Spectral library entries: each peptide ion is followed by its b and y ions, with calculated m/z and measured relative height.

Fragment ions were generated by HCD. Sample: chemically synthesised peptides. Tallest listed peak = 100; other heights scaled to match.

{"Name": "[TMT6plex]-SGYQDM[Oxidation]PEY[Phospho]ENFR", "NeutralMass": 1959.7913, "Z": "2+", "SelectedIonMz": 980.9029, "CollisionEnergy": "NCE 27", "msms": {"175.119": [16, "y(1)"], "317.202": [13, "b(1)"], "322.187": [7, "y(2)"], "374.224": [7, "b(2)"], "436.230": [14, "y(3)"], "537.287": [13, "b(3)"], "565.273": [4, "y(4)"], "665.346": [16, "b(4)"], "780.373": [100, "b(5)"], "808.303": [13, "y(5)"], "927.408": [27, "b(6)"], "1034.398": [28, "y(7)"], "1153.503": [6, "b(8)"], "1181.433": [39, "y(8)"], "1296.460": [4, "y(9)"], "1396.533": [3, "b(9)"], "1525.576": [3, "b(10)"], "1644.604": [2, "y(12)"]}}

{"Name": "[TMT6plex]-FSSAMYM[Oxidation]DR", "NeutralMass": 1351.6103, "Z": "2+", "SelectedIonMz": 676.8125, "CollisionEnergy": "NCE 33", "msms": {"175.119": [100, "y(1)"], "290.146": [12, "y(2)"], "377.239": [28, "b(1)"], "464.271": [12, "b(2)"], "551.303": [16, "b(3)"], "622.340": [50, "b(4)"], "753.380": [66, "b(5)"], "802.322": [2, "y(6)"], "916.444": [28, "b(6)"], "976.386": [7, "y(8)"], "1063.479": [2, "b(7)"], "1178.506": [4, "b(8)"]}}

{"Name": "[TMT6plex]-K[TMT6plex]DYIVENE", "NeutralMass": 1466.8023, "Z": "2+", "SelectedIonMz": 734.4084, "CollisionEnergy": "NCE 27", "msms": {"148.060": [5, "y(1)"], "262.103": [23, "y(2)"], "391.146": [8, "y(3)"], "489.805": [49, "b(4)(2+)"], "490.214": [6, "y(4)"], "539.339": [78, "b(5)(2+)"], "587.428": [5, "b(1)"], "603.860": [100, "b(6)(2+)"], "660.882": [75, "b(7)(2+)"], "702.455": [23, "b(2)"], "766.362": [9, "y(6)"], "865.518": [7, "b(3)"], "978.602": [13, "b(4)"], "1077.671": [16, "b(5)"], "1206.714": [11, "b(6)"]}}

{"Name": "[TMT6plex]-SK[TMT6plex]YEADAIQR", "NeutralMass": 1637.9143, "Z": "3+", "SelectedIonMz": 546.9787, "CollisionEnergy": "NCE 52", "msms": {"175.119": [100, "y(1)"], "303.178": [15, "y(2)"], "317.202": [17, "b(1)"], "337.734": [12, "b(2)(2+)"], "416.262": [5, "y(3)"], "419.265": [10, "b(3)(2+)"], "483.787": [28, "b(4)(2+)"], "487.299": [62, "y(4)"], "519.305": [7, "b(5)(2+)"], "576.819": [61, "b(6)(2+)"], "602.326": [4, "y(5)"], "612.337": [2, "b(7)(2+)"], "673.363": [7, "y(6)"], "802.405": [3, "y(7)"], "965.469": [3, "y(8)"], "1152.630": [2, "b(6)"]}}

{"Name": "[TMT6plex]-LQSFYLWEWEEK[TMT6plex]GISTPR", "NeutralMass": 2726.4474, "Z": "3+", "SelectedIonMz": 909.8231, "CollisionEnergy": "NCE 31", "msms": {"175.119": [31, "y(1)"], "272.172": [33, "y(2)"], "343.254": [80, "b(1)"], "373.219": [16, "y(3)"], "460.251": [9, "y(4)"], "471.313": [31, "b(2)"], "494.311": [38, "y(7)(2+)"], "558.345": [22, "b(3)"], "558.832": [36, "y(8)(2+)"], "573.336": [9, "y(5)"], "623.354": [20, "y(9)(2+)"], "630.357": [27, "y(6)"], "705.413": [36, "b(4)"], "716.393": [100, "y(10)(2+)"], "868.477": [64, "b(5)"], "873.954": [22, "y(12)(2+)"], "930.496": [24, "y(13)(2+)"], "981.561": [76, "b(6)"], "1012.028": [22, "y(14)(2+)"], "1049.556": [31, "b(12)(2+)"], "1078.067": [24, "b(13)(2+)"], "1085.562": [22, "y(15)(2+)"], "1116.657": [29, "y(8)"], "1129.078": [42, "y(16)(2+)"], "1134.609": [20, "b(14)(2+)"], "1167.640": [29, "b(7)"], "1178.125": [22, "b(15)(2+)"], "1193.107": [80, "y(17)(2+)"], "1228.649": [31, "b(16)(2+)"], "1245.700": [22, "y(9)"], "1277.175": [31, "b(17)(2+)"], "1296.683": [67, "b(8)"], "1431.779": [20, "y(10)"]}}

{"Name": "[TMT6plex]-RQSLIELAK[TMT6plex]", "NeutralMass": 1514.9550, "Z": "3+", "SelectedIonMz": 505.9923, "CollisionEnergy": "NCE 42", "msms": {"193.639": [8, "b(1)(2+)"], "224.160": [1, "y(2)(2+)"], "257.669": [7, "b(2)(2+)"], "301.185": [45, "b(3)(2+)"], "357.727": [35, "b(4)(2+)"], "376.276": [65, "y(1)"], "386.271": [12, "b(1)"], "414.269": [25, "b(5)(2+)"], "447.313": [100, "y(2)"], "478.790": [67, "b(6)(2+)"], "514.330": [2, "b(2)"], "535.332": [11, "b(7)(2+)"], "560.397": [41, "y(3)"], "570.851": [4, "b(8)(2+)"], "601.362": [8, "b(3)"], "689.440": [31, "y(4)"], "714.446": [16, "b(4)"], "802.524": [7, "y(5)"], "827.530": [6, "b(5)"], "956.573": [14, "b(6)"], "1069.657": [2, "b(7)"], "1140.694": [2, "b(8)"]}}

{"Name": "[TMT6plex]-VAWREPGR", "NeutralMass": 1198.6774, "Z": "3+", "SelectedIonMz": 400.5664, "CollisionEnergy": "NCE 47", "msms": {"165.100": [7, "y(3)(2+)"], "175.119": [100, "y(1)"], "232.140": [22, "y(2)"], "307.672": [2, "y(5)(2+)"], "329.193": [85, "y(3)"], "329.239": [80, "b(1)"], "371.732": [11, "b(4)(2+)"], "400.276": [49, "b(2)"], "400.712": [2, "y(6)(2+)"], "436.230": [3, "y(7)(2+)"], "458.236": [9, "y(4)"], "513.290": [1, "b(7)(2+)"], "586.355": [5, "b(3)"]}}

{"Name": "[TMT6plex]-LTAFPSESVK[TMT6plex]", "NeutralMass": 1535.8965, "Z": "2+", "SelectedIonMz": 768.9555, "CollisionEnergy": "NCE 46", "msms": {"343.254": [75, "b(1)"], "376.276": [46, "y(1)"], "444.302": [100, "b(2)"], "475.344": [12, "y(2)"], "515.339": [63, "b(3)"], "562.376": [16, "y(3)"], "662.407": [21, "b(4)"], "691.419": [7, "y(4)"], "759.460": [1, "b(5)"], "778.451": [6, "y(5)"], "846.492": [2, "b(6)"], "875.504": [16, "y(6)"], "975.535": [1, "b(7)"], "1022.572": [2, "y(7)"], "1062.567": [1, "b(8)"]}}

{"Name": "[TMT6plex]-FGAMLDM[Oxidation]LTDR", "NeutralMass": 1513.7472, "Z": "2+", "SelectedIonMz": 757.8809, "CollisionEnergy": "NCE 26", "msms": {"175.119": [86, "y(1)"], "290.146": [3, "y(2)"], "377.239": [24, "b(1)"], "391.194": [3, "y(3)"], "434.260": [5, "b(2)"], "504.278": [3, "y(4)"], "505.297": [14, "b(3)"], "636.338": [11, "b(4)"], "651.313": [66, "y(5)"], "766.340": [4, "y(6)"], "864.449": [100, "b(6)"], "879.424": [5, "y(7)"], "1010.465": [7, "y(8)"], "1011.484": [9, "b(7)"], "1081.502": [3, "y(9)"], "1124.568": [9, "b(8)"], "1138.523": [18, "y(10)"], "1225.616": [4, "b(9)"], "1340.643": [45, "b(10)"]}}

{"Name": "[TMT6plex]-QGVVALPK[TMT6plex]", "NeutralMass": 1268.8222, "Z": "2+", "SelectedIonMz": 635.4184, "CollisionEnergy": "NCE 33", "msms": {"358.229": [23, "b(1)"], "376.276": [7, "y(1)"], "415.250": [14, "b(2)"], "473.328": [100, "y(2)"], "514.319": [33, "b(3)"], "586.413": [18, "y(3)"], "613.387": [29, "b(4)"], "657.450": [27, "y(4)"], "684.424": [44, "b(5)"], "756.518": [25, "y(5)"], "797.508": [54, "b(6)"], "855.586": [4, "y(6)"], "912.608": [18, "y(7)"]}}

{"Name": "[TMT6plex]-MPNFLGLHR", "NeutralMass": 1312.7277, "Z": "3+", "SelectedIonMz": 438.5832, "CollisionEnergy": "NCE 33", "msms": {"156.593": [2, "y(2)(2+)"], "175.119": [17, "y(1)"], "213.135": [2, "y(3)(2+)"], "241.645": [5, "y(4)(2+)"], "298.187": [4, "y(5)(2+)"], "312.178": [10, "y(2)"], "361.211": [43, "b(1)"], "425.262": [7, "y(3)"], "458.263": [1, "b(2)"], "482.283": [100, "y(4)"], "572.306": [64, "b(3)"], "595.367": [21, "y(5)"], "719.375": [26, "b(4)"], "742.436": [3, "y(6)"], "889.480": [1, "b(6)"]}}

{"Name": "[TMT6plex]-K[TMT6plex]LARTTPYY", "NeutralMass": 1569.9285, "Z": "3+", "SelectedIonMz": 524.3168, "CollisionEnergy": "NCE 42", "msms": {"182.081": [100, "y(1)"], "294.218": [38, "b(1)(2+)"], "345.145": [52, "y(2)"], "350.760": [44, "b(2)(2+)"], "386.278": [74, "b(3)(2+)"], "442.197": [40, "y(3)"], "464.329": [18, "b(4)(2+)"], "565.377": [22, "b(6)(2+)"], "587.428": [16, "b(1)"], "613.903": [12, "b(7)(2+)"], "695.435": [8, "b(8)(2+)"], "871.431": [8, "y(7)"], "984.515": [20, "y(8)"]}}

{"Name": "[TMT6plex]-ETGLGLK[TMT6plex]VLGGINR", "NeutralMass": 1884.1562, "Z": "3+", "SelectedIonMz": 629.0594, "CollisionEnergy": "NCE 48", "msms": {"175.119": [100, "y(1)"], "289.162": [14, "y(2)"], "359.213": [76, "b(1)"], "459.267": [13, "y(4)"], "460.260": [31, "b(2)"], "516.289": [45, "y(5)"], "517.282": [82, "b(3)"], "543.353": [9, "y(8)(2+)"], "579.368": [90, "b(7)(2+)"], "628.406": [14, "y(10)(2+)"], "628.903": [33, "b(8)(2+)"], "629.373": [58, "y(6)"], "630.366": [42, "b(4)"], "685.445": [15, "b(9)(2+)"], "687.387": [74, "b(5)"], "713.459": [10, "y(12)(2+)"], "713.955": [25, "b(10)(2+)"], "728.441": [37, "y(7)"], "742.466": [18, "b(11)(2+)"], "763.983": [14, "y(13)(2+)"], "800.472": [31, "b(6)"], "856.030": [6, "b(13)(2+)"], "1085.699": [8, "y(8)"], "1255.805": [6, "y(10)"]}}